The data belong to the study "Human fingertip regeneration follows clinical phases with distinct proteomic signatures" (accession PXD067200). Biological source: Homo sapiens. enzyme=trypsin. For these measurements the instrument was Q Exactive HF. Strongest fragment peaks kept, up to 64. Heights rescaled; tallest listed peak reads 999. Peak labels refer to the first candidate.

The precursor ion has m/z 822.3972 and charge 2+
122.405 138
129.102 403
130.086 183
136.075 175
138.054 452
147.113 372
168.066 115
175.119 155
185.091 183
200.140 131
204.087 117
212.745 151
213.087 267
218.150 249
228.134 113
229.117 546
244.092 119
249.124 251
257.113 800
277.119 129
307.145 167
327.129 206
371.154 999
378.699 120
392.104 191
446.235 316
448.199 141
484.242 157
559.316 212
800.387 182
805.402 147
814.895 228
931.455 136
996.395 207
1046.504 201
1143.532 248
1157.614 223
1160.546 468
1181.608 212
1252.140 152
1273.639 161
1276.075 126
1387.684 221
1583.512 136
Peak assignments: 371.154: b3; 257.113: b2; 229.117: a2; 1160.546: y10; 129.102: y1-H2O; 147.113: y1; 446.235: y4; 218.150: y2; 1143.532: y10-NH3; 1387.684: y12; 559.316: y5; 1046.504: y9; 130.086: y1-NH3; 1273.639: y11; 484.242: b4; 200.140: y2-H2O; 244.092: internal EN; 228.134: internal NL
Matches:
  [+26.0157]-TENLNDDEKLNNAK [85%]
Theoretical neutral mass: 1642.7798 Da
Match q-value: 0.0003
Protein match: Plastin-2 (LCP1, P13796)
Location: 571-584
Observed mass: 1642.780 Da